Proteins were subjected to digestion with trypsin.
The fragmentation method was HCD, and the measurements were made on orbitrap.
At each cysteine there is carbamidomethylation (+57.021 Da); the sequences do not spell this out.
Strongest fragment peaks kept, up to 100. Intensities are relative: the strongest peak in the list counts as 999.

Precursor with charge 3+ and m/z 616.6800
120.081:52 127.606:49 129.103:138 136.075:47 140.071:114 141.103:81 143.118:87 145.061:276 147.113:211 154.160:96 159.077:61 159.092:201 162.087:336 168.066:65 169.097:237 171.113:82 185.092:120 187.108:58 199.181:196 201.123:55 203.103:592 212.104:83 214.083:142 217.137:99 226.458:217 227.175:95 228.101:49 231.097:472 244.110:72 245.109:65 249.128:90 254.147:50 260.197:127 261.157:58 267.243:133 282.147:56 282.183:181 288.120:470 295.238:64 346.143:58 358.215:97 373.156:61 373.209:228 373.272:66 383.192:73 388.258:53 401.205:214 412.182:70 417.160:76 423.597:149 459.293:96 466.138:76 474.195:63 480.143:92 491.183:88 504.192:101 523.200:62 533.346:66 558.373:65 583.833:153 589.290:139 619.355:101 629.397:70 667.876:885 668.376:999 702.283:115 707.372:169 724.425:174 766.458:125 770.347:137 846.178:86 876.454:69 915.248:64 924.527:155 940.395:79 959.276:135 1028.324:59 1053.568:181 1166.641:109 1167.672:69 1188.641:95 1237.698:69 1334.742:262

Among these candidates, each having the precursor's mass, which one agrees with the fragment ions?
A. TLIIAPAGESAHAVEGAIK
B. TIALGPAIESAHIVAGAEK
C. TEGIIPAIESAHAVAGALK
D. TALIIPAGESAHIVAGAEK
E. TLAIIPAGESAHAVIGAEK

Result: C, TEGIIPAIESAHAVAGALK.

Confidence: secure
Labelled peaks:
ion	m/z
y14++ M+1	668.376
y14++	667.876
a2	203.103
b2	231.097
b3	288.120
y14	1334.742
a4	373.209
b4	401.205
y1	147.113
int. IPA	282.183
y11	1053.568
y15++	724.425
y10	924.527
y12++	583.833
y1-H2O	129.103
y2	260.197
y8	766.458
y12	1166.641
y13++	619.355
y5	459.293
b4-H2O	383.192
y7	629.397
y13	1237.698
y4	388.258